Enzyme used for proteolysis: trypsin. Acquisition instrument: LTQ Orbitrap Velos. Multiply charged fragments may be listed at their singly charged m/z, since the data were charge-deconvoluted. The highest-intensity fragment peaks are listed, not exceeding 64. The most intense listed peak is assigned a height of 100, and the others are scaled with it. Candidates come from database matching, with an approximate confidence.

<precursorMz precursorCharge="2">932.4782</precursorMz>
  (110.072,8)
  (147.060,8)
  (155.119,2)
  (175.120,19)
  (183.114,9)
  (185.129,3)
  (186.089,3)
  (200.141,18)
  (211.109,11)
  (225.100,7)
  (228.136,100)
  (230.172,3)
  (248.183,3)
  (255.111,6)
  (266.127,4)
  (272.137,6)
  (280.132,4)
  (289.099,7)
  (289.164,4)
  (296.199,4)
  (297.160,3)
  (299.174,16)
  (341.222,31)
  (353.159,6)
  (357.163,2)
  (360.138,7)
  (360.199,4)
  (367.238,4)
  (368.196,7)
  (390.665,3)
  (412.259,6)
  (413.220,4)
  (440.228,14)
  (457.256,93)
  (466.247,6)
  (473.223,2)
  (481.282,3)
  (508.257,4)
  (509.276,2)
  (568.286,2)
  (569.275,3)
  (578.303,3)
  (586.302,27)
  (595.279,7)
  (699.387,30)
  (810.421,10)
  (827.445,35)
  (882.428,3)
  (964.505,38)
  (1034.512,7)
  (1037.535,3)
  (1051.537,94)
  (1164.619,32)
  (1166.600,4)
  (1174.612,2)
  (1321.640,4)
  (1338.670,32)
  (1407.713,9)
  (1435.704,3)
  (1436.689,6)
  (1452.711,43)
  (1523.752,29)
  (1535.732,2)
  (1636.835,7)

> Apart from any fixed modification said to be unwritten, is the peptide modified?
Yes; propionamide on C6.

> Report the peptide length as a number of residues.
A total of 16 residues.

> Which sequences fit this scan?
- INLANC[Propionamide]ISHQIEPANR, probability 99%

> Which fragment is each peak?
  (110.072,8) immonium H
  (147.060,8) n/a
  (155.119,2) n/a
  (175.120,19) y1
  (183.114,9) n/a
  (185.129,3) LA internal
  (186.089,3) AN internal
  (200.141,18) a2
  (211.109,11) b2-NH3
  (225.100,7) SH internal
  (228.136,100) b2
  (230.172,3) n/a
  (248.183,3) n/a
  (255.111,6) n/a
  (266.127,4) HQ internal
  (272.137,6) y2-NH3
  (280.132,4) n/a
  (289.099,7) NC[Propionamide] internal
  (289.164,4) y2
  (296.199,4) n/a
  (297.160,3) n/a
  (299.174,16) NLA internal
  (341.222,31) b3
  (353.159,6) SHQ internal
  (357.163,2) n/a
  (360.138,7) ANC[Propionamide] internal
  (360.199,4) y3
  (367.238,4) n/a
  (368.196,7) n/a
  (390.665,3) n/a
  (412.259,6) b4
  (413.220,4) NLAN internal
  (440.228,14) y4-NH3
  (457.256,93) y4
  (466.247,6) ISHQ internal
  (473.223,2) LANC[Propionamide] internal
  (481.282,3) n/a
  (508.257,4) HQIE internal
  (509.276,2) b5-NH3
  (568.286,2) y5-H2O
  (569.275,3) y5-NH3
  (578.303,3) n/a
  (586.302,27) y5
  (595.279,7) n/a
  (699.387,30) y6
  (810.421,10) y7-NH3
  (827.445,35) y7
  (882.428,3) n/a
  (964.505,38) y8
  (1034.512,7) y9-NH3
  (1037.535,3) b9
  (1051.537,94) y9
  (1164.619,32) y10
  (1166.600,4) n/a
  (1174.612,2) n/a
  (1321.640,4) y11-NH3
  (1338.670,32) y11
  (1407.713,9) b12
  (1435.704,3) n/a
  (1436.689,6) n/a
  (1452.711,43) y12
  (1523.752,29) y13
  (1535.732,2) n/a
  (1636.835,7) y14

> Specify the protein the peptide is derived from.
Anillin (Anln, Q8K298), residues 1029 to 1044.